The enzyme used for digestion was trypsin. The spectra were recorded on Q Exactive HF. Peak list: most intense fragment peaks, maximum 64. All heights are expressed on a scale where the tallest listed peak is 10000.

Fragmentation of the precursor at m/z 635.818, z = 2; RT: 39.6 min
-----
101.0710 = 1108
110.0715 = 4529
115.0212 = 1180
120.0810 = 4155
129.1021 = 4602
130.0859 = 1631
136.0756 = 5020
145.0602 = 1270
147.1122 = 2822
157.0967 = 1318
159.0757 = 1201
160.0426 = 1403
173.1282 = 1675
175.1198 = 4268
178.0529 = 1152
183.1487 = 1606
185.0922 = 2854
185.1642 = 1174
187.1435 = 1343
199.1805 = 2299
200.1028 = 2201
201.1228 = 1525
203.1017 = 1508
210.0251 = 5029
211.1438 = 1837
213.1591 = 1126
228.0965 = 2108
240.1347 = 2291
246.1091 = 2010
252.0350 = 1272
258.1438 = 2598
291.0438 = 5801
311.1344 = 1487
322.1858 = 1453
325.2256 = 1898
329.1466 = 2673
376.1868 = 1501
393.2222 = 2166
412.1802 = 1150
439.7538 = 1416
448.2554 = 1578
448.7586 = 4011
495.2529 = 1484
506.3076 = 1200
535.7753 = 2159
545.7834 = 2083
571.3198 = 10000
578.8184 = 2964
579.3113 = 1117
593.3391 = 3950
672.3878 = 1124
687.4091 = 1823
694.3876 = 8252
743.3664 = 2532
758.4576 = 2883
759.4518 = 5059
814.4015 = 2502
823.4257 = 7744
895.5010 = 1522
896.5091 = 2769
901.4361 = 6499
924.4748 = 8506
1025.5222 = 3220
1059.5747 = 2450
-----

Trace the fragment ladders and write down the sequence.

A neutral mass of 1269.621 Da follows from the precursor at m/z 635.818 with charge 2+.

For the y series, read from the C-terminus and start from water plus a proton (19.018):
y1 175.1198: +156.1020 = R
y2 322.1858: +147.0660 = F
y3 393.2222: +71.0364 = A
y4 506.3076: +113.0854 = L/I
y5 593.3391: +87.0315 = S
y6 694.3876: +101.0485 = T
y7 823.4257: +129.0381 = E
y8 924.4748: +101.0491 = T
y9 1025.5222: +101.0474 = T
What is left from the last y ion to MH+: 245.11 = a gap (residues unknown)

The b-ion series, read from the N-terminus, with a start of 1.007 (one proton):
b2 145.0602: +144.0529 = a gap (could be G + S, in either order)
b3 246.1091: +101.0489 = T

That gives (144.0529 Da)TTTETSLAFR; these steps do not settle the rest. Mass does not tell L from I, so L stands for either.

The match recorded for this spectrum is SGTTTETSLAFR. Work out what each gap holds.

144.0529 Da is SG, whose residues add up to 144.053.
Its calculated mass is 1269.620 Da, and the precursor gives 1269.621.

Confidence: firm, 99%
Assigned peaks: {"175.1198": "y1", "322.1858": "y2", "393.2222": "y3", "506.3076": "y4", "593.3391": "y5", "694.3876": "y6", "823.4257": "y7", "924.4748": "y8", "1025.5222": "y9", "145.0602": "b2", "246.1091": "b3", "228.0965": "b3-H2O", "329.1466": "b4-H2O", "120.0810": "immonium F"}
Further peaks fit a co-eluting peptide: VGTISAGDPEIGR, charge 2, m/z 636.33; its peaks: b2 157.0967, b3 258.1438, y5 571.3198, y7 743.3664, y8 814.4015, y9 901.4361